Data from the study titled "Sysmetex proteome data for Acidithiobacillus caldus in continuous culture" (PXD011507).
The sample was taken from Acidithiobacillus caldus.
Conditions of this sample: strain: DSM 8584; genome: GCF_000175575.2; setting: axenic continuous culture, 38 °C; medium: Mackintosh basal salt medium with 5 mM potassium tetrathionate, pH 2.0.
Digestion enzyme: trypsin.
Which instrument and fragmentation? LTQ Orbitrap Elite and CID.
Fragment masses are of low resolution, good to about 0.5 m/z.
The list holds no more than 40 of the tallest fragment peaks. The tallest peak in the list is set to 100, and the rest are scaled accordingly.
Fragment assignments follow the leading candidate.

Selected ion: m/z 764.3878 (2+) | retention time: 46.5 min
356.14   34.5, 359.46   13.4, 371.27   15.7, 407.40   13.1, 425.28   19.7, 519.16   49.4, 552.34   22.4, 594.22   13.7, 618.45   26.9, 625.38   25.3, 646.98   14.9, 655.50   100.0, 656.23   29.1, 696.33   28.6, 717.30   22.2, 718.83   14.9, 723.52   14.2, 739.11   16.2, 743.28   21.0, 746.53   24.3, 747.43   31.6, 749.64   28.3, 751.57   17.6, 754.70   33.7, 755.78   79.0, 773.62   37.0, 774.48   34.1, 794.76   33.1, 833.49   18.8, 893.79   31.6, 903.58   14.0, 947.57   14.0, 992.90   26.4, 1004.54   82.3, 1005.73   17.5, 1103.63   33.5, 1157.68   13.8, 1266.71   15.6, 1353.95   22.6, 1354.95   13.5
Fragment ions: 1004.54 is y(9); 755.78 is precursor-H2O²⁺; 1103.63 is y(10); 696.33 is y(6); 625.38 is y(5); 552.34 is y(10)²⁺; 425.28 is b(4); 833.49 is y(7); 1005.73 is y(9) iso1; 1266.71 is b(12); 947.57 is y(8); 903.58 is b(9); 407.40 is b(4)-H2O
What it could be:
#1 [-17.0265]-QVTIVGNHAFSESR [firm, 99%]
Mods: cyclisation to pyroglutamate on the N-terminus
Monoisotopic mass: 1526.7478 Da
Precursor error: +8.7 ppm
Matched intensity: 34%
Protein: Outer membrane protein assembly factor BamA (bamA, A0A1E7YJW5)
Residues: 190-203
Protein's organism: Acidithiobacillus caldus